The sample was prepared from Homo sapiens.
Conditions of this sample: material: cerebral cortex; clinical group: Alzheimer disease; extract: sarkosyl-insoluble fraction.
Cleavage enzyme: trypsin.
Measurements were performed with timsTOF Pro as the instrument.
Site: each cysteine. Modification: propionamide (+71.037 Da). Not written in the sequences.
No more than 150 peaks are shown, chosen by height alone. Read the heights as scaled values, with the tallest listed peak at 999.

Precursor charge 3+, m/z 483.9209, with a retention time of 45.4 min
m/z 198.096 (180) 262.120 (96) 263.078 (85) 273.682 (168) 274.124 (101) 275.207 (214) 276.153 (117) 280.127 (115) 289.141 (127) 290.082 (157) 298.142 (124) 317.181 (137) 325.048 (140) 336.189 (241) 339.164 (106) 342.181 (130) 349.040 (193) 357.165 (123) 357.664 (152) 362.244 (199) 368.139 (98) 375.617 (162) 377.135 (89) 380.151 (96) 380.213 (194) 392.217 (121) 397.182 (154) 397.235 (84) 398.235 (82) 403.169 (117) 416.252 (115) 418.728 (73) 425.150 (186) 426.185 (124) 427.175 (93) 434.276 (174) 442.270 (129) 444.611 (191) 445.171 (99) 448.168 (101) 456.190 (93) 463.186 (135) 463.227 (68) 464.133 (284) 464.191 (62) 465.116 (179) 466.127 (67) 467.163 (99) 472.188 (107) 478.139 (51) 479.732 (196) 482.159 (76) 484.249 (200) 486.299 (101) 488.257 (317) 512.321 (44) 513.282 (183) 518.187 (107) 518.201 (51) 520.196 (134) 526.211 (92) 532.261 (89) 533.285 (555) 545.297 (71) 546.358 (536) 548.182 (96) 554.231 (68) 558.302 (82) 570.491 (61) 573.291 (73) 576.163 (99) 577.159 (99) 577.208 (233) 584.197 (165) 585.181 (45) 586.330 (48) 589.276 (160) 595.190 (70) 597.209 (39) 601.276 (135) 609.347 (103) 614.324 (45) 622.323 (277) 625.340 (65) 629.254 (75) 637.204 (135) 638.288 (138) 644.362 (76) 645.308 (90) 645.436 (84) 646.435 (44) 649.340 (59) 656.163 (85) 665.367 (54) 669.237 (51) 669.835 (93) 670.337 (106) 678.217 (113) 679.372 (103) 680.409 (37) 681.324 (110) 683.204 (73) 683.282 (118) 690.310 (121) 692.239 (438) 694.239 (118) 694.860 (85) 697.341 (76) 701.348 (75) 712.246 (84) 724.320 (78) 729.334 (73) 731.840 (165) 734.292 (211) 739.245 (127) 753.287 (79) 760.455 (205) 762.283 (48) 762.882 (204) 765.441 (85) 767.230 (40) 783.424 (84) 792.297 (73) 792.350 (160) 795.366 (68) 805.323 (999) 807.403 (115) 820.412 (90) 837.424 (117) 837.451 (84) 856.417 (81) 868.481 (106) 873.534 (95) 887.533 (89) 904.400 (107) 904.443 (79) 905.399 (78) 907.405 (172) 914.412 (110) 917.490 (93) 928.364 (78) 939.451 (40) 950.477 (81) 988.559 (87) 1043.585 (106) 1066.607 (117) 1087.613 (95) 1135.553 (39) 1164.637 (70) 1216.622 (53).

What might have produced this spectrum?
ICCDLDVLASKK
Match confidence: 99%
Could also be: -

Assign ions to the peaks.
| m/z | ion |
|---|---|
| 805.323 | b6 |
| 546.358 | y5 |
| 577.208 | b4 |
| 275.207 | y2 |
| 760.455 | y7 |
| 362.244 | y3 |
| 273.682 | y5^2 |
| 416.252 | y4-17 |
| 904.400 | b7 |
| 873.534 | y8 |
| 988.559 | y9 |
| 645.436 | y6 |
| 905.399 | b7+i |
| 573.291 | y10-17^2 |
| 646.435 | y6+i |

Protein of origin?
Propionyl-CoA carboxylase beta chain, mitochondrial (PCCB, P05166), residues 515 to 526.

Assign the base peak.
Ion: b6. m/z: 805.323. Corresponds to the first 6 residues (ICCDLD), charge 1+.

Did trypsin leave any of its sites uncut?
1, on the C-terminal side of K11.